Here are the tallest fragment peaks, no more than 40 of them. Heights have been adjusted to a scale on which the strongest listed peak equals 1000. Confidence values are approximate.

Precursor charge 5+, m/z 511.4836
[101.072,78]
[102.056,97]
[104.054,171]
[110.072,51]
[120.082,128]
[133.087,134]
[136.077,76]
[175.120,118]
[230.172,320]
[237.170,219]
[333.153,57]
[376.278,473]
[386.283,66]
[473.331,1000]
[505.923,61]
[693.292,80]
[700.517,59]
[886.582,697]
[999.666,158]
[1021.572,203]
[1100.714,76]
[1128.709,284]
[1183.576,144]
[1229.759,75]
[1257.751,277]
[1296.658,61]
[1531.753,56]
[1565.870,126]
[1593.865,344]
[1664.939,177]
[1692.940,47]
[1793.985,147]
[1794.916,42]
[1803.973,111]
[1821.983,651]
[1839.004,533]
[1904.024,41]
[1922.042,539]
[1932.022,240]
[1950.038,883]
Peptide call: no reliable match
Measured neutral mass: 2552.382 Da

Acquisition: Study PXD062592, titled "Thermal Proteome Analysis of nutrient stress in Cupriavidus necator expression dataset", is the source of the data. The sample material stems from Cupriavidus necator H16. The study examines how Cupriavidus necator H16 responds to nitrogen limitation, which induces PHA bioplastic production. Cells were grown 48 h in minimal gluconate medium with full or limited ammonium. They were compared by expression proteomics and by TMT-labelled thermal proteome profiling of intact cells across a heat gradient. The sample: strain: H16; material: cells. The protease here was trypsin. Analysis was carried out on Q Exactive. Fragment m/z values are singly charged equivalents where a charge could be assigned, and as recorded otherwise.